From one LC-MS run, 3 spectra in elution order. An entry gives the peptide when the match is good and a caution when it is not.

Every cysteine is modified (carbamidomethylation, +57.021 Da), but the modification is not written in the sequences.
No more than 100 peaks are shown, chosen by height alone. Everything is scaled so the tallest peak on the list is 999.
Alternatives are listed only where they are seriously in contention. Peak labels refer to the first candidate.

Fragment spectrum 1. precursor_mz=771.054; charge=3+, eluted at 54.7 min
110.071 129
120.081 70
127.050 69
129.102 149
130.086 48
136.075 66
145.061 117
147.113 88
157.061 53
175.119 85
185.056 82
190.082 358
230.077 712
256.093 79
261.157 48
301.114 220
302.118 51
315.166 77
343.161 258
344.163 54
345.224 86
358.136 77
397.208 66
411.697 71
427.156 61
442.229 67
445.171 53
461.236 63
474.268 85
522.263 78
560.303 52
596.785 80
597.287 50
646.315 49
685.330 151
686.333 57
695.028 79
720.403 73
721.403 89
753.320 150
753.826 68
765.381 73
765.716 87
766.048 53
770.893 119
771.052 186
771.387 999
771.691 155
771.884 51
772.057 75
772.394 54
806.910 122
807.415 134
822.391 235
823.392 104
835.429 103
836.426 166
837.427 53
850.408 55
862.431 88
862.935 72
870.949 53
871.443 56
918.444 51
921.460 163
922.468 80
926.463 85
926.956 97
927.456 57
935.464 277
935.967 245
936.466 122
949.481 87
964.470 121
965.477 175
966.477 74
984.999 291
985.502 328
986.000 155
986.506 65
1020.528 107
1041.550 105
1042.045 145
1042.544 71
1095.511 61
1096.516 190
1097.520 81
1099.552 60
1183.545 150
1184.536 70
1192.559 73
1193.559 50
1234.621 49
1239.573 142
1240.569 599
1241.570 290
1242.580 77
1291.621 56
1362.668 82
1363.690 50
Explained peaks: 230.077 -> b2 | 985.502 -> y16++ isotope | 984.999 -> y16++ | 935.464 -> y15++ | 343.161 -> b3 | 935.967 -> y15++ isotope | 822.391 -> y6 | 771.052 -> precursor+++ | 921.460 -> y7 | 986.000 -> y16++ 2nd isotope | 685.330 -> y5 | 129.102 -> y1-H2O | 1042.045 -> y17++ isotope | 807.415 -> y13++ isotope | 110.071 -> imm. H | 936.466 -> y15++ 2nd isotope | 806.910 -> y13++ | 1020.528 -> y8 | 1041.550 -> y17++ | 823.392 -> y6 isotope | 147.113 -> y1 | 862.431 -> y14-NH3++ | 765.716 -> precursor-NH3+++ isotope | 949.481 -> b8 | 926.463 -> y15-H2O++ | 1362.668 -> y11 | 922.468 -> y7 isotope | 596.785 -> b10++ | 522.263 -> y4 | 315.166 -> a3 | 1192.559 -> b10 | 765.381 -> precursor-NH3+++ | 862.935 -> y14-NH3++ isotope | 411.697 -> y6++ | 1042.544 -> y17++ 2nd isotope | 120.081 -> imm. F | 442.229 -> b4 | 136.075 -> imm. Y | 986.506 -> y16++ 3rd isotope | 461.236 -> y7++ | 686.333 -> y5 isotope | 871.443 -> y14++ isotope | 1291.621 -> b11 | 344.163 -> b3 isotope | 870.949 -> y14++ | 766.048 -> precursor-NH3+++ 2nd isotope | 560.303 -> y9++ | 597.287 -> b10++ isotope | 1193.559 -> b10 isotope | 646.315 -> b11++ | 1234.621 -> y10 | 261.157 -> y2 | 130.086 -> y1-NH3
Shortlist:
1. NN(deam)LVEQHIQDVVVHYNFNK	about even
2. N(deam)NLVEQHIQDVVVHYNFNK	about even
These differ only in where the modification sits.

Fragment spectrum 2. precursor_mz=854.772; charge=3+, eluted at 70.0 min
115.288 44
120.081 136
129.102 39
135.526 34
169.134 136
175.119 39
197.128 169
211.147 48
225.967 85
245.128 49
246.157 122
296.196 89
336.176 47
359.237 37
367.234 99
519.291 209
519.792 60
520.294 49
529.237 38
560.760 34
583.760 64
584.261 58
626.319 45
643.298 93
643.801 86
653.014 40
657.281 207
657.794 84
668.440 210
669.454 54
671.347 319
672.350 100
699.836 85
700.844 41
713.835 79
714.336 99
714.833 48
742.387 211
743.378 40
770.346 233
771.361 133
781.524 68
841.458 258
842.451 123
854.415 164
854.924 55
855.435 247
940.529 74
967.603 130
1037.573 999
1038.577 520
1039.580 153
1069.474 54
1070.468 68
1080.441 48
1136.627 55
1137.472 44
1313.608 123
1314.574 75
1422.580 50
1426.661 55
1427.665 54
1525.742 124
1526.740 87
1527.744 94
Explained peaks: 1037.573 -> y10 | 1038.577 -> y10 isotope | 671.347 -> y6 | 841.458 -> y8 | 770.346 -> b6 | 742.387 -> y7 | 519.291 -> y10++ | 197.128 -> internal VP | 1039.580 -> y10 2nd isotope | 169.134 -> internal VP-CO | 120.081 -> imm. F | 1525.742 -> b13 | 246.157 -> y2 | 672.350 -> y6 isotope | 367.234 -> internal PVVA | 714.336 -> b12++ isotope | 1527.744 -> b13 2nd isotope | 296.196 -> internal VPV | 1526.740 -> b13 isotope | 713.835 -> b12++ | 940.529 -> y9 | 583.760 -> b10++ | 519.792 -> y10++ isotope | 584.261 -> b10++ isotope | 1426.661 -> b12 | 1136.627 -> y11 | 1427.665 -> b12 isotope | 245.128 -> internal PF | 520.294 -> y10++ 2nd isotope | 714.833 -> b12++ 2nd isotope | 336.176 -> y6++ | 175.119 -> y1
Shortlist:
1. FN(deam)EQHIPDSPFLVPVVAPVNDAR	highly likely
2. FNEQ(deam)HIPDSPFLVPVVAPVNDAR	less likely
These differ only in where the modification sits.
Chemical formula: C117H176N30O35 | Theoretical neutral mass: 2561.2914 Da

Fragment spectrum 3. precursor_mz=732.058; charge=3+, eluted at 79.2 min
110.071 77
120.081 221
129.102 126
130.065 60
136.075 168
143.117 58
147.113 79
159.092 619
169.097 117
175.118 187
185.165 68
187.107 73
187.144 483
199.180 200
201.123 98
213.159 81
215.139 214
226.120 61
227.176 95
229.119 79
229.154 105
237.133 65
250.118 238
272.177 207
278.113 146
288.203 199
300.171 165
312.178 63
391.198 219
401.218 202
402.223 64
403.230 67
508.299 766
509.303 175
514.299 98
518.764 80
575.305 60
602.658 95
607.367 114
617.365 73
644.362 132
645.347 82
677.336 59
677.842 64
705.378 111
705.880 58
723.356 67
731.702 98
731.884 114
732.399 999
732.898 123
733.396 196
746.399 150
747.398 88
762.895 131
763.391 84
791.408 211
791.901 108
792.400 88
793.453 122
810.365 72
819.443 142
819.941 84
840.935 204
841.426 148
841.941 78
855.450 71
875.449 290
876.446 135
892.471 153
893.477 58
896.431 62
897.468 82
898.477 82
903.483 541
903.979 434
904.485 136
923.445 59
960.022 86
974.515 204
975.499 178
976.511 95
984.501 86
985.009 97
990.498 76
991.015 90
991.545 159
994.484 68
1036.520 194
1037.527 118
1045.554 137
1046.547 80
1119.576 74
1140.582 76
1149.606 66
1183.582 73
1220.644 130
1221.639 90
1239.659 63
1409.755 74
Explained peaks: 159.092 -> imm. W | 875.449 -> y7 | 974.515 -> y8 | 199.180 -> a2 | 288.203 -> y2 | 1036.520 -> b9 | 175.118 -> y1 | 975.499 -> y17-H2O++ | 746.399 -> y6 | 1045.554 -> y9 | 876.446 -> y7 isotope | 1220.644 -> b11 | 1037.527 -> b9 isotope | 985.009 -> y17++ isotope | 227.176 -> b2 | 1221.639 -> b11 isotope | 747.398 -> y6 isotope | 984.501 -> y17++ | 518.764 -> b9++ | 110.071 -> imm. H | 617.365 -> y5 | 403.230 -> y3 | 1149.606 -> b10 | 575.305 -> b10++
Shortlist:
1. IIEVSHWGNIAVEETIDLR	highly likely
Chemical formula: C98H156N26O31 | Theoretical neutral mass: 2193.1430 Da

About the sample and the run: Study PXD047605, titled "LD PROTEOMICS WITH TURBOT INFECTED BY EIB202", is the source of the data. Sample species: Scophthalmus maximus. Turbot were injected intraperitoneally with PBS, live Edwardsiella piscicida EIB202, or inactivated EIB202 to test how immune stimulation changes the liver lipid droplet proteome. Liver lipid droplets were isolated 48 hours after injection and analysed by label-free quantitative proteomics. Conditions of this sample: material: liver lipid droplets; time: 48 hours post-injection; treatment: PBS injection (control). The enzyme used for digestion was trypsin. Tandem mass spectra were obtained on Q Exactive HF by means of HCD fragmentation.